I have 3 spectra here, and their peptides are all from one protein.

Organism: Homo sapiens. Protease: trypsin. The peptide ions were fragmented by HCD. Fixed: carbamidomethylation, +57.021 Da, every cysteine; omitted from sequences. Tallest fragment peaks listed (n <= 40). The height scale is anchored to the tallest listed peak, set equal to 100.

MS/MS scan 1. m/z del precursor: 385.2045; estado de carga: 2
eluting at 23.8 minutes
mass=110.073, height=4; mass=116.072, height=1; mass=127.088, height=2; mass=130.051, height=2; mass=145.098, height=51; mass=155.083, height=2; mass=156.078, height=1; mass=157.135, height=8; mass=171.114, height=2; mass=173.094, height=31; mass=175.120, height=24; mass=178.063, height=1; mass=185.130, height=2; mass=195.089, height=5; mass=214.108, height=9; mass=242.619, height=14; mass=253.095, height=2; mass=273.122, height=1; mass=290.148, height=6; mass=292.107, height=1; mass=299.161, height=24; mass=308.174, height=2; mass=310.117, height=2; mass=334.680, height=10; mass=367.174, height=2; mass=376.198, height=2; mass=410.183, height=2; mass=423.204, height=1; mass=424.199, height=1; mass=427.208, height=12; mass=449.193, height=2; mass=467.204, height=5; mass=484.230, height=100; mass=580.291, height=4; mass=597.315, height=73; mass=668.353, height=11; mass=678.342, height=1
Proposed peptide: TAIGHDR
Conf.: 0.99
Fragment assignments: y4 (484.230), y5 (597.315), a2 (145.098), b2 (173.094), y1 (175.120), y5++ (299.161), y4++ (242.619), y3 (427.208), y6 (668.353), y6++ (334.680), int. AI-CO (157.135), y2 (290.148), y4-NH3 (467.204), int. GH (195.089), immonium H (110.073), y5-NH3 (580.291), y3-NH3 (410.183), prec-H2O++ (376.198), int. GHD (310.117), int. HD (253.095), int. IGH (308.174), b2-H2O (155.083), int. IG (171.114), int. AI (185.130), int. IGHD (423.204), y2-NH3 (273.122)

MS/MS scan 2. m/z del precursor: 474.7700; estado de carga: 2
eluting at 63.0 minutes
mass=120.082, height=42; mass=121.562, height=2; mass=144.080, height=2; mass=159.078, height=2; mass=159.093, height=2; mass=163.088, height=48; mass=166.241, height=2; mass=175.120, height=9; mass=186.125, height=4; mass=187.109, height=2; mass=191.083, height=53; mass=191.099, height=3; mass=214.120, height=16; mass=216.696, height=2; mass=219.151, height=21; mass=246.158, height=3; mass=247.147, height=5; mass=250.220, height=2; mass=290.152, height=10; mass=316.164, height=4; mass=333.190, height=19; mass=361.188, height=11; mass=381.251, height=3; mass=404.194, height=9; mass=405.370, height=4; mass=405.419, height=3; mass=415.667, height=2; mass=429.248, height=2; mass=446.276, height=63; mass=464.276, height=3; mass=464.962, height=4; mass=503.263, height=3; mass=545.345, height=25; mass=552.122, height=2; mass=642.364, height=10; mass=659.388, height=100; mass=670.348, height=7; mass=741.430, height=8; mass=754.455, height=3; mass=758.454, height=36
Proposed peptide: [+43.0058]-FVNVISAR
Conf.: 0.99
Fragment assignments: y6 (659.388), y4 (446.276), b1 (191.083), a1 (163.088), immonium F (120.082), y7 (758.454), y5 (545.345), y3 (333.190), int. VN (214.120), y6-NH3 (642.364), b2 (290.152), b3 (404.194), y1 (175.120), y7-NH3 (741.430), y3-NH3 (316.164), int. VN-CO (186.125), y2 (246.158), b4 (503.263), y4-NH3 (429.248), int. SA (159.078)

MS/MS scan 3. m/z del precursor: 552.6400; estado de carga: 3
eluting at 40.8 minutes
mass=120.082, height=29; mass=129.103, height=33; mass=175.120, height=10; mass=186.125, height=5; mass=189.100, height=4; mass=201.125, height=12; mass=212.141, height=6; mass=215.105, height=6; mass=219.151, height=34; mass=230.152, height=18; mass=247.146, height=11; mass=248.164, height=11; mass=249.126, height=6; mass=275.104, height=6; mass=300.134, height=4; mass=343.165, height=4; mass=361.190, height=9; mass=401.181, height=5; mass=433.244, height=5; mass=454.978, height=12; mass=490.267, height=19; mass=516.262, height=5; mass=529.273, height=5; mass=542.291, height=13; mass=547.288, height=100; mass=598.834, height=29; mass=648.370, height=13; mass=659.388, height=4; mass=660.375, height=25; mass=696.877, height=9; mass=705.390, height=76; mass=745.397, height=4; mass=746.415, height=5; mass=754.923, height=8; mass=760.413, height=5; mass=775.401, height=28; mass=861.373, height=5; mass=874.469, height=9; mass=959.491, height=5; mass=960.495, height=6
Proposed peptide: FVNVISARTAIGHDR
Conf.: 0.99
Fragment assignments: y13++ (705.390), a2 (219.151), immonium F (120.082), y11++ (598.834), b6 (660.375), y10++ (542.291), y12++ (648.370), int. IS (201.125), b2 (247.146), y1 (175.120), y13-NH3++ (696.877), b3 (361.190), y14++ (754.923), y14-NH3++ (746.415)

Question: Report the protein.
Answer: N-acetylglucosamine-1-phosphodiester alpha-N-acetylglucosaminidase (NAGPA, Q9UK23).

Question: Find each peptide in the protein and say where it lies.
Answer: FVNVISAR (233-240), FVNVISARTAIGHDR (233-247), TAIGHDR (241-247).

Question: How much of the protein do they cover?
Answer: They account for 15 of the protein's 515 residues (3%).